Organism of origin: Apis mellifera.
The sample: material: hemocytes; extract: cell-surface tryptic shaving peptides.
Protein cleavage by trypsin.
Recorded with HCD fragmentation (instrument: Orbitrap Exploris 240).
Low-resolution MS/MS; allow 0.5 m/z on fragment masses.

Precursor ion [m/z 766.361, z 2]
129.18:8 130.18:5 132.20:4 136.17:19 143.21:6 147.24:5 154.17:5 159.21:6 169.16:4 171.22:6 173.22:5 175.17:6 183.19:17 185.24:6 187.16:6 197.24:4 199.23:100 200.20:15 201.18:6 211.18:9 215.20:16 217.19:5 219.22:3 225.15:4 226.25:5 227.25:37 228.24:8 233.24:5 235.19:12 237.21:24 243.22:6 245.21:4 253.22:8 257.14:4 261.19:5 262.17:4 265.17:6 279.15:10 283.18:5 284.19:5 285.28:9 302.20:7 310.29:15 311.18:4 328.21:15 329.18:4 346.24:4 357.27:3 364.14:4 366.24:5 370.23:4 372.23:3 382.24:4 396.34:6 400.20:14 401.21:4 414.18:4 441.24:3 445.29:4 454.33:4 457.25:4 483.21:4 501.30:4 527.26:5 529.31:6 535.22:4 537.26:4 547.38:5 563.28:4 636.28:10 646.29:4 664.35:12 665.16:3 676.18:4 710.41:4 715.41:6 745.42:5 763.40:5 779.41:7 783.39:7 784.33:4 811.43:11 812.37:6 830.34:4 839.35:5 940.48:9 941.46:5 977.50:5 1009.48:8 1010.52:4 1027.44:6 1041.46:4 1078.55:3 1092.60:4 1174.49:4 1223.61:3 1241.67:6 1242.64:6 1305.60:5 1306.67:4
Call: LITYFDHFESM[+15.9949]L (99%)
Elemental formula: C72H102N14O21S
Theoretical neutral mass: 1530.7065 Da
Bond coverage: 7 of 11
Taxon: Apis mellifera
Observed mass: 1530.707 Da
Annotation: 132.20 y1, 136.17 immonium Y, 199.23 a2, 227.25 b2, 261.19 y2-18, 279.15 y2, 310.29 b3-18, 328.21 b3, 366.24 y3, 779.41 y6, 1009.48 a8, 1041.46 y8, 1305.60 y10, 1306.67 y10 M+1